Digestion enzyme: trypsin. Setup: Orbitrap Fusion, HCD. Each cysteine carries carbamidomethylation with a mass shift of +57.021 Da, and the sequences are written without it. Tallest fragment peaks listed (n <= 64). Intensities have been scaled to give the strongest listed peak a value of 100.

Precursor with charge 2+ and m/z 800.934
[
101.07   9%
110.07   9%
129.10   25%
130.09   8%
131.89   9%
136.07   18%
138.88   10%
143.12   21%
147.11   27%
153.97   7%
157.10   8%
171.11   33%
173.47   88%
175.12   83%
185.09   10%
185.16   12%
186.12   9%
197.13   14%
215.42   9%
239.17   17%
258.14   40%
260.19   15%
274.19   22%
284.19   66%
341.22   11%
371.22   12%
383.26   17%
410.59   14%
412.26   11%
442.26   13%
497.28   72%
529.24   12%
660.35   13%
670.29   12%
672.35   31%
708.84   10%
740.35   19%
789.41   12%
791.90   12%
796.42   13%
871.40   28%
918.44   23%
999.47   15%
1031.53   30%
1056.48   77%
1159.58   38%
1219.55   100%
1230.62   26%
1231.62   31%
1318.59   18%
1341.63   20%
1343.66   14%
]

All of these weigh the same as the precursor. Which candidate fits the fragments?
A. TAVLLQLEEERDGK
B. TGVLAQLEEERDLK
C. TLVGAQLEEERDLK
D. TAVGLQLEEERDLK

Choice B (TGVLAQLEEERDLK).

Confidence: 99%
Fragment annotation: b3 = 258.14, y9 = 1159.58, y10 isotope = 1231.62, y11++ = 672.35, y8 = 1031.53, y1 = 147.11, y10 = 1230.62, y1-H2O = 129.10, y7 = 918.44, y2 = 260.19, b5 = 442.26, b4 = 371.22, y6 = 789.41, internal GVLA = 341.22, immonium Q = 101.07, y1-NH3 = 130.09
Likely interfering peptide: VALVYGQMNEPPGAR (2+), giving b2 = 171.11, y1 = 175.12, b3 = 284.19, b4 = 383.26, y5 = 497.28, y8 = 871.40, y9 = 999.47, y10 = 1056.48, y11 = 1219.55